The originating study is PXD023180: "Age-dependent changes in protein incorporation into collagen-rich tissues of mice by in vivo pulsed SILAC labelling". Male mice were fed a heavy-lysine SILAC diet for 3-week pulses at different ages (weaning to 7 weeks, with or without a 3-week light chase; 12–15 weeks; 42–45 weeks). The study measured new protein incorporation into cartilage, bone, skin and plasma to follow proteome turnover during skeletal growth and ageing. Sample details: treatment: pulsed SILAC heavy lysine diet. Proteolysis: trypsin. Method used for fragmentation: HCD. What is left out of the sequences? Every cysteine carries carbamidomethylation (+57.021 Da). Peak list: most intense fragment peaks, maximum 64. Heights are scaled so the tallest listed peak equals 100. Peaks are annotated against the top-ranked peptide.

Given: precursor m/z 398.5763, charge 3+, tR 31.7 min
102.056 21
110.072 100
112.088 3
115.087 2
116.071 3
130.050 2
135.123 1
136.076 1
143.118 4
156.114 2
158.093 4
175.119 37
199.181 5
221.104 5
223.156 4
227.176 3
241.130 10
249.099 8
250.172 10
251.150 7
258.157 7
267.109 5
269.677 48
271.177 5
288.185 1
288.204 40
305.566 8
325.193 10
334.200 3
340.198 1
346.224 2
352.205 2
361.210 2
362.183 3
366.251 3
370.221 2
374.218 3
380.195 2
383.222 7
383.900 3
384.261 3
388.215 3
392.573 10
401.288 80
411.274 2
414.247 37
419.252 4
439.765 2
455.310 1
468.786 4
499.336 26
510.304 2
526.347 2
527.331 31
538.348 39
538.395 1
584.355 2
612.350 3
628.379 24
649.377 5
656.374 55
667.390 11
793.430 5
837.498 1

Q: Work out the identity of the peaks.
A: 102.056 is immonium E | 110.072 is immonium H | 112.088 is immonium R-NH3 | 158.093 is y1-NH3 | 175.119 is y1 | 199.181 is internal LL-CO | 223.156 is internal HL-CO | 227.176 is internal LL | 241.130 is b2-NH3 | 249.099 is internal EH-H2O | 251.150 is internal HL | 258.157 is b2 | 267.109 is internal EH | 269.677 is y4(2+) | 271.177 is y2-NH3 | 288.204 is y2 | 325.193 is y5-H2O(2+) | 334.200 is y5(2+) | 340.198 is b3-NH3 | 362.183 is internal IEH-H2O | 380.195 is internal IEH | 384.261 is y3-NH3 | 388.215 is b7-H2O(2+) | 392.573 is precursor-H2O(3+) | 401.288 is y3 | 414.247 is b4 | 419.252 is y7(2+) | 468.786 is y8(2+) | 499.336 is a5 | 510.304 is b9(2+) | 527.331 is b5 | 538.348 is y4 | 628.379 is a6 | 649.377 is y5-H2O | 656.374 is b6 | 667.390 is y5 | 793.430 is b7 | 837.498 is y7

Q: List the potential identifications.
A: TRVGIEHLLR
Chance of being right: 0.99

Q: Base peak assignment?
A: It is immonium H at m/z 110.072: the immonium ion of histidine.